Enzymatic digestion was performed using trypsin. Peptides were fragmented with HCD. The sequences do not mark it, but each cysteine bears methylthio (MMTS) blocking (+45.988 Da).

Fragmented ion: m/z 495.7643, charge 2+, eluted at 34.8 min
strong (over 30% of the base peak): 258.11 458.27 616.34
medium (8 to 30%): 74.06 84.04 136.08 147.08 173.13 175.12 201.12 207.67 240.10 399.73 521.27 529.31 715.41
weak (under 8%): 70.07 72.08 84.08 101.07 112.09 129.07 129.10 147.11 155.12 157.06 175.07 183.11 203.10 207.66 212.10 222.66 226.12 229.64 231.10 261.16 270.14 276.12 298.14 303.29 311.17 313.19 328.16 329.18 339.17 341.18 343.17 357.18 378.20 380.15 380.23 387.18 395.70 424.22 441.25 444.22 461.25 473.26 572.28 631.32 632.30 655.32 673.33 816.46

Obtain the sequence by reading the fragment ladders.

A neutral mass of 989.514 Da follows from the precursor at m/z 495.7643 with charge 2+.

The y-ion series, read from the C-terminus, with a start of 19.018 (water plus a proton):
y1 175.12: +156.10 = R
y(n) 458.27: +283.15 = possibly P + W
y(n) 529.31: +71.04 = A
y(n) 616.34: +87.03 = S
y(n) 715.41: +99.07 = V
y(n) 816.46: +101.05 = T
Gap between the last y ion and the whole peptide (MH+): 174.06 = a gap consistent with S + S

b ladder from the N-terminus, baseline proton = 1.007:
b2 175.07: +174.06 = a gap consistent with S + S
b3 276.12: +101.05 = T

Result: [174.06 Da]TVSA[283.15 Da]R, incomplete where a mass is shown.

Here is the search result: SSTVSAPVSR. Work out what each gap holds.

SS weighs 174.064, for the gap of 174.06.
PVS weighs 283.153, for the gap of 283.15.
Whole peptide: calculated 989.514 Da, measured 989.514.

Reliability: 99%
Identified fragments: imm. P 70.07 | imm. V 72.08 | imm. T 74.06 | imm. R-NH3 112.09 | a2 147.08 | b2-H2O 157.06 | TV-CO internal 173.13 | b2 175.07 | y1 175.12 | TV-H2O internal 183.11 | TV internal 201.12 | b3-H2O 258.11 | b3 276.12 | b4-H2O 357.18 | y8-H2O 2+ 399.73 | y4-NH3 441.25 | y4 458.27 | y5 529.31 | y6 616.34 | y7 715.41 | y8 816.46